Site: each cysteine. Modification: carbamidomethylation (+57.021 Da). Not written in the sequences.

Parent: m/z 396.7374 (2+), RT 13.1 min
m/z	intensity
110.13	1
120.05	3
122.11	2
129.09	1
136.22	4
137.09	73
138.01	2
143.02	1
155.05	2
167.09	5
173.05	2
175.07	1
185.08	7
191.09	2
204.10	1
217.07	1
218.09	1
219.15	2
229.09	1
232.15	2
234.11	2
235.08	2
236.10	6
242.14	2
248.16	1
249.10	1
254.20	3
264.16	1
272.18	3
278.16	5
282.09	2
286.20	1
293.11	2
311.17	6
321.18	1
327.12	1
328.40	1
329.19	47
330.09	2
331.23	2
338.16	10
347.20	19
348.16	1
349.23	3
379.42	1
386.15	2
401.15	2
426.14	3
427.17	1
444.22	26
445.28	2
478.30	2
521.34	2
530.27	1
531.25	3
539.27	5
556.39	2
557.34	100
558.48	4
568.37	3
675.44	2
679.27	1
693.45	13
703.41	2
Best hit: VK(+8.01)LDGSR(+10.01) (high)
PTMs: a heavy SILAC label on K2 and a heavy SILAC label on R7
Chemical formula: C20[13C]12H59N5[15N]6O11
Precursor error: -2.2 ppm
Bonds covered: 6 of 6
Protein's organism: Homo sapiens
Observed mass: 791.460 Da
Order not shown by the fragments: none
Ions assigned:
| m/z | ion |
|---|---|
| 167.09 | y1-H2O |
| 185.08 | y1 |
| 236.10 | b2 |
| 254.20 | y2-H2O |
| 272.18 | y2 |
| 311.17 | y3-H2O |
| 329.19 | y3 |
| 331.23 | b3-H2O |
| 338.16 | y6-H2O++ |
| 347.20 | y6++ |
| 349.23 | b3 |
| 426.14 | y4-H2O |
| 444.22 | y4 |
| 445.28 | y4 iso1 |
| 539.27 | y5-H2O |
| 557.34 | y5 |
| 558.48 | y5 iso1 |
| 693.45 | y6 |

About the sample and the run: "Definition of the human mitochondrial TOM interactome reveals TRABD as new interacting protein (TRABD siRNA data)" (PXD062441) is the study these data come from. The sample material stems from Homo sapiens. Sample details: strain: HEK293 Flp-In T-REx; material: whole cell lysate; medium: SILAC DMEM high glucose with 10% dialyzed FBS; time: 72 h after siRNA transfection; silac mix: TRABD siRNA versus non-targeting siRNA. Digestion: trypsin. Mass spectrometer: Orbitrap Ascend. Fragmentation method: HCD. Fragment tolerance: 0.5 m/z.